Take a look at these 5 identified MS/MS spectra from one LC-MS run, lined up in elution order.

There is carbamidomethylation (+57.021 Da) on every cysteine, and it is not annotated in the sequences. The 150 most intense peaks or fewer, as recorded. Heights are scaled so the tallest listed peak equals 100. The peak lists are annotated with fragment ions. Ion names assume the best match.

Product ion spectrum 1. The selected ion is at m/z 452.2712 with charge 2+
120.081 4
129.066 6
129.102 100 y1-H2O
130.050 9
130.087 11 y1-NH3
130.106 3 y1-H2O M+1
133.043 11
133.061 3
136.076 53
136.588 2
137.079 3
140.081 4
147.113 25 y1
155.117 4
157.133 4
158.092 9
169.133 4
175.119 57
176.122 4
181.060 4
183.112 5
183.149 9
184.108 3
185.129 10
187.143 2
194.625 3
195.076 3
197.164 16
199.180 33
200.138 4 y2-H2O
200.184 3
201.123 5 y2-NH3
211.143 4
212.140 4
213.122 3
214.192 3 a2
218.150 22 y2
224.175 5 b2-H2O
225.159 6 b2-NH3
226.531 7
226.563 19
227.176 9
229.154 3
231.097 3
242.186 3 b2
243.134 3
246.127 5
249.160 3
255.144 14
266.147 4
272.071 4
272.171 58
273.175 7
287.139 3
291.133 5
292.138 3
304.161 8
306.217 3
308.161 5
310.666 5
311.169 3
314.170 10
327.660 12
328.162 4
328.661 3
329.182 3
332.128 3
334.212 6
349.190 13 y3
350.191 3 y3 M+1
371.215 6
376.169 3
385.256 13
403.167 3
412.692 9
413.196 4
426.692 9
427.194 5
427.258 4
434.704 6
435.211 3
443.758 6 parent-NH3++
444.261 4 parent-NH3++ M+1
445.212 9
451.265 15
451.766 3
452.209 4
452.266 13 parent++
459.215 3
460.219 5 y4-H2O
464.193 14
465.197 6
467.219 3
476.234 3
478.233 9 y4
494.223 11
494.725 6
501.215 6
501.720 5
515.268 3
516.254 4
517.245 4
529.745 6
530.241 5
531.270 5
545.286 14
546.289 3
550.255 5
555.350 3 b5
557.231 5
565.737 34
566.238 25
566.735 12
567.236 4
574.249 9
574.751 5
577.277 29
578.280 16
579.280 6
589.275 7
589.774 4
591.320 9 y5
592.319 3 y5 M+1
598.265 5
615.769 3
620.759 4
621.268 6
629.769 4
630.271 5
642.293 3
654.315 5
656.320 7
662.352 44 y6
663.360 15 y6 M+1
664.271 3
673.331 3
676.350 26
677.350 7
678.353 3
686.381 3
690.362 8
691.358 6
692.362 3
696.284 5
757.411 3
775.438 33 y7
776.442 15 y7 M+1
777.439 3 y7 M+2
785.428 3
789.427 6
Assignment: KLAIEMAK (confidence 0.99)
Modified residues: none | Formula: C40H74N10O11S | Monoisotopic mass: 902.5259 Da | Cleavages seen: 7 of 7 | Taxon: Fervidobacterium changbaicum

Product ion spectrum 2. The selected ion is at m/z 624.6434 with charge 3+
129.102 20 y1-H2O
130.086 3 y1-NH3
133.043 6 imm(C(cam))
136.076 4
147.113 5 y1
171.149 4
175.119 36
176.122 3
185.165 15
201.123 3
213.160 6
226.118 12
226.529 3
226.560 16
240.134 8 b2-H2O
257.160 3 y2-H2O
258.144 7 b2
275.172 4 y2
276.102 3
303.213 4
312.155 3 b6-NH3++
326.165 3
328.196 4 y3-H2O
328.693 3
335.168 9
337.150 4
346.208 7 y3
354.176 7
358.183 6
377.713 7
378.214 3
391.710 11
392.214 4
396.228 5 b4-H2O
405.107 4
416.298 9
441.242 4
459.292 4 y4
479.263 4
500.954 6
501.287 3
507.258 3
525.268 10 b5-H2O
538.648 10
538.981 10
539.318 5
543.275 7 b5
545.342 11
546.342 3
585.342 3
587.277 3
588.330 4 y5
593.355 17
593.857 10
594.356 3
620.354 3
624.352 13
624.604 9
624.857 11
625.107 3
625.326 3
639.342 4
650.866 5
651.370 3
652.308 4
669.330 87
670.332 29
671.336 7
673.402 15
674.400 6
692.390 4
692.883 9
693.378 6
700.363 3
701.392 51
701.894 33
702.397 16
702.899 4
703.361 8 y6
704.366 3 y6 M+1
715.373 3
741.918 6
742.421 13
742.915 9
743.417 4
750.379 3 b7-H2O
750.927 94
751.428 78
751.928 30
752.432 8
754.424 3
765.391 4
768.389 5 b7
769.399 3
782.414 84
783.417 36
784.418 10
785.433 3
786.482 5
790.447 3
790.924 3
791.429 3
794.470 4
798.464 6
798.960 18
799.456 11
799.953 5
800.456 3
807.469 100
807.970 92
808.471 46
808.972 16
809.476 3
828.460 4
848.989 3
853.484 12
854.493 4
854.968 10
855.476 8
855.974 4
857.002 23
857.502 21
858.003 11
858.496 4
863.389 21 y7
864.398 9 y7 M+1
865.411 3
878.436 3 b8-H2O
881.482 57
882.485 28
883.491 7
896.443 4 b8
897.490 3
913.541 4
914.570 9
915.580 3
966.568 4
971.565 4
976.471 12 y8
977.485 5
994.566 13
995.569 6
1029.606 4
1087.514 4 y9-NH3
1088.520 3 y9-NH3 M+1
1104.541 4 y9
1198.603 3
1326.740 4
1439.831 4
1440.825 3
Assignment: EKGVEPQQLCDELAQK (confidence 0.90)
Modified residues: only the fixed ones | Formula: C78H130N22O29S | Monoisotopic mass: 1870.9095 Da | Cleavages seen: 11 of 15 | Taxon: Fervidobacterium changbaicum

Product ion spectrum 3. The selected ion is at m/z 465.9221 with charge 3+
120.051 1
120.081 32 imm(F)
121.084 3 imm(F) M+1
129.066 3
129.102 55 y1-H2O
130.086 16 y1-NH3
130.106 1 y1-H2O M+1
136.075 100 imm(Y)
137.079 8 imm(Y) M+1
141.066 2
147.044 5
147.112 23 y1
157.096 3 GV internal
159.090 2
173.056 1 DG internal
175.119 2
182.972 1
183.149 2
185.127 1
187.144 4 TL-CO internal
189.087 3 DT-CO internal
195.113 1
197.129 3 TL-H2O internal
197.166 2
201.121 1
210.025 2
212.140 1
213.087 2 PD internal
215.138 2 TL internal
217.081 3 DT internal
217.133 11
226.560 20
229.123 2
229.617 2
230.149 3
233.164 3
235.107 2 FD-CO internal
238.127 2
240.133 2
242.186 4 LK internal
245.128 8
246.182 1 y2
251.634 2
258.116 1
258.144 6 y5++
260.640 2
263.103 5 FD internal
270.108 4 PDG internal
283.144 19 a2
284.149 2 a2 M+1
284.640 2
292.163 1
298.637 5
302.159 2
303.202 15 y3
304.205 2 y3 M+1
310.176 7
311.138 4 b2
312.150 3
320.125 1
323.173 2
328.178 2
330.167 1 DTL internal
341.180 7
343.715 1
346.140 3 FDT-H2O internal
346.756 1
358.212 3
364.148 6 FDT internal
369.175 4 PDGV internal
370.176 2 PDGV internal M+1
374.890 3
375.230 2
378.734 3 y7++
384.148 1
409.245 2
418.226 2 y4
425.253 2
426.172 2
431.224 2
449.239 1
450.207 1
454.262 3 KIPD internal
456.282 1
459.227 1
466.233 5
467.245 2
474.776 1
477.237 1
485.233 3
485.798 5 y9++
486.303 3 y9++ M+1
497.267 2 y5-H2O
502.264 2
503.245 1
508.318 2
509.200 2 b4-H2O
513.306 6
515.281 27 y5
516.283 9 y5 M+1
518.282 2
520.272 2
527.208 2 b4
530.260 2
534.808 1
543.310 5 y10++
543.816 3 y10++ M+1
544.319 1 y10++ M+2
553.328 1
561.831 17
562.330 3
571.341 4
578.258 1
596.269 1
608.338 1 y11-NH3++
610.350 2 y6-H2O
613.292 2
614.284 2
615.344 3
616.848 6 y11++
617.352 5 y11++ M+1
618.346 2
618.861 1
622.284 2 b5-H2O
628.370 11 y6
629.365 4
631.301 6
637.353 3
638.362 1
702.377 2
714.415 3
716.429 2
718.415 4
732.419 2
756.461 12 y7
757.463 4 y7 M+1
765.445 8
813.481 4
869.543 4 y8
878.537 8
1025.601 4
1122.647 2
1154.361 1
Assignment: YFDTLKIPDGVK (confidence 0.99)
Modified residues: none | Formula: C66H102N14O19 | Monoisotopic mass: 1394.7446 Da | Cleavages seen: 11 of 11 | Taxon: Fervidobacterium changbaicum

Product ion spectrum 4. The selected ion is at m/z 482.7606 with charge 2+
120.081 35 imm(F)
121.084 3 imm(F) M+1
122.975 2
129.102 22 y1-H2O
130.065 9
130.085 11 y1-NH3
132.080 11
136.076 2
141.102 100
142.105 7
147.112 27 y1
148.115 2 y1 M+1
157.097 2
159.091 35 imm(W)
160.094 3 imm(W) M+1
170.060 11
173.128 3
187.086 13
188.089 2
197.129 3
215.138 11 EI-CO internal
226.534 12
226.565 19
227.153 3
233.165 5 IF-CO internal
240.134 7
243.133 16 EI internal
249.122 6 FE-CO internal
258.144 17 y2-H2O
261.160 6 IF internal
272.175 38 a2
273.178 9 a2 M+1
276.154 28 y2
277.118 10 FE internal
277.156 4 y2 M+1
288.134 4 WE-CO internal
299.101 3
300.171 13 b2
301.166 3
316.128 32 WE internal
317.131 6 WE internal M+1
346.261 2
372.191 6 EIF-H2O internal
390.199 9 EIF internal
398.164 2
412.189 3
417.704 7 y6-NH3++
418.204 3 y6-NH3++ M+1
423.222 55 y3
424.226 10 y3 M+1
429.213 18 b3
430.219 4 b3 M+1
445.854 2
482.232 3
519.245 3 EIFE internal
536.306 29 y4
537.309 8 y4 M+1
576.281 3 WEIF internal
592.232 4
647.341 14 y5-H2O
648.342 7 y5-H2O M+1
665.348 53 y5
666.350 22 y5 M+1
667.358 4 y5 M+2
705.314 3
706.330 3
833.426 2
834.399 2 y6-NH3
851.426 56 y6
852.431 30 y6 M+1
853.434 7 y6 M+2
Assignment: IWEIFEK (confidence 0.99)
Modified residues: none | Formula: C48H69N9O12 | Monoisotopic mass: 963.5066 Da | Cleavages seen: 6 of 6 | Taxon: Fervidobacterium changbaicum

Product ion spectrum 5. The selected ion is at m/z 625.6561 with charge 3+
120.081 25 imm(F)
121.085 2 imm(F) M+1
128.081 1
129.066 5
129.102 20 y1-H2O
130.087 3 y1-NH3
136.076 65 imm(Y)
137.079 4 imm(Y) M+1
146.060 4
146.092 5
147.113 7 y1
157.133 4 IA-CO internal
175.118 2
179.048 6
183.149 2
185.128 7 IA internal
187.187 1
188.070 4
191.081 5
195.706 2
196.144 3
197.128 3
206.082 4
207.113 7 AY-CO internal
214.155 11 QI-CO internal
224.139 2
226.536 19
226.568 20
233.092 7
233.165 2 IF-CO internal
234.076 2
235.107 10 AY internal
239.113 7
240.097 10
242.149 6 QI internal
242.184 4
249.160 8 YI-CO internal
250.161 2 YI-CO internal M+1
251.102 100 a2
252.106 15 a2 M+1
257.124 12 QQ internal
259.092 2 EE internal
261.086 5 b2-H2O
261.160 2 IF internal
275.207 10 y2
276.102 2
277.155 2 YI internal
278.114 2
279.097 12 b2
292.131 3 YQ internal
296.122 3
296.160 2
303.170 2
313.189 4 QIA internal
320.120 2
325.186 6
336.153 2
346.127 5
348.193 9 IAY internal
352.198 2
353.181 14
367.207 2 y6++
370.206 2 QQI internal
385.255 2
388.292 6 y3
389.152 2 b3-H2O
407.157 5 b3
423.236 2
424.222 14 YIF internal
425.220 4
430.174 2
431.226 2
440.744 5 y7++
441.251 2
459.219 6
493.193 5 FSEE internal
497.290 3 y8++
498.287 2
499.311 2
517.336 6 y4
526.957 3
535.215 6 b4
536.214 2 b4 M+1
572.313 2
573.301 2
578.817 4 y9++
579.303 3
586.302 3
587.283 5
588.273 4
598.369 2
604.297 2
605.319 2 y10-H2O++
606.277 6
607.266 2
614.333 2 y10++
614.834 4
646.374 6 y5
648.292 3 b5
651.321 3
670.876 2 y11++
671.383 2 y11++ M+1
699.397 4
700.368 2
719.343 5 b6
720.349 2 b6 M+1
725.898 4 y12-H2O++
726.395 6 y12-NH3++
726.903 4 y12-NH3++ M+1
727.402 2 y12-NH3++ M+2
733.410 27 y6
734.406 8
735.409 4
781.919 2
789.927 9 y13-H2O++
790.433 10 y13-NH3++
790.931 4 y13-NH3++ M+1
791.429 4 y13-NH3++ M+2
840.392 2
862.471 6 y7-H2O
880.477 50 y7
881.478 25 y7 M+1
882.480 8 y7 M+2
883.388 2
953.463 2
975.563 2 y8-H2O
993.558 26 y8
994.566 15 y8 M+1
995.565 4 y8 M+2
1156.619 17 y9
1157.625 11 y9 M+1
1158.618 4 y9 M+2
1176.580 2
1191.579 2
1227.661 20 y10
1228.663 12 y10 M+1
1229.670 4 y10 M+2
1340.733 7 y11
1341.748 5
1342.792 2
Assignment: DYQQIAYIFSEELKK (confidence 0.99)
Modified residues: none | Formula: C87H131N19O27 | Monoisotopic mass: 1873.9462 Da | Cleavages seen: 13 of 14 | Taxon: Fervidobacterium changbaicum

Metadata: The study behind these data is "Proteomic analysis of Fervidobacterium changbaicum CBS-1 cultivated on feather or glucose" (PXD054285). The sample is from Fervidobacterium changbaicum. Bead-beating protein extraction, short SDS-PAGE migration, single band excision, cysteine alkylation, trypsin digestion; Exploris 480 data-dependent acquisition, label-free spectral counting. Digestion: trypsin. The data come from Orbitrap Exploris 480.